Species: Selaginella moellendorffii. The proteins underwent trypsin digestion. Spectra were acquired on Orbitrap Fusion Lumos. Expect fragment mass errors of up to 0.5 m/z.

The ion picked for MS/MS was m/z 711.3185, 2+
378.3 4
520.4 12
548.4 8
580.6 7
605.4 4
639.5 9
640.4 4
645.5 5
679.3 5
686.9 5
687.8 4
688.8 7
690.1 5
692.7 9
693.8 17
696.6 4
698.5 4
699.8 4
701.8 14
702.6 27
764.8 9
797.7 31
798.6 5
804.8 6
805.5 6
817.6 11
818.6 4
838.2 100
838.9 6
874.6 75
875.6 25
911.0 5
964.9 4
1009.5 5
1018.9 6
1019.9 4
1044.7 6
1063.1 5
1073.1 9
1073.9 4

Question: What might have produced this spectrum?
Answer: FDDGIGGDNEVQR (prob. 99%)

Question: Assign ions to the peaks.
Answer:
  378.3 b3
  520.4 a5
  548.4 b5
  580.6 y11 2+
  605.4 b6
  645.5 y5
  702.6 precursor-H2O 2+
  817.6 y7
  818.6 y7 M+1
  874.6 y8
  875.6 y8 M+1
  1044.7 y10

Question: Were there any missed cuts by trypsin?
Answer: No.

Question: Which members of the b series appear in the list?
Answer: b3, b5 and b6.

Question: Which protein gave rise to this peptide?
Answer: AAA+ ATPase domain-containing protein (SELMODRAFT_181466, D8SP59), residues 280 to 292; number of other genes with the same peptide: 1.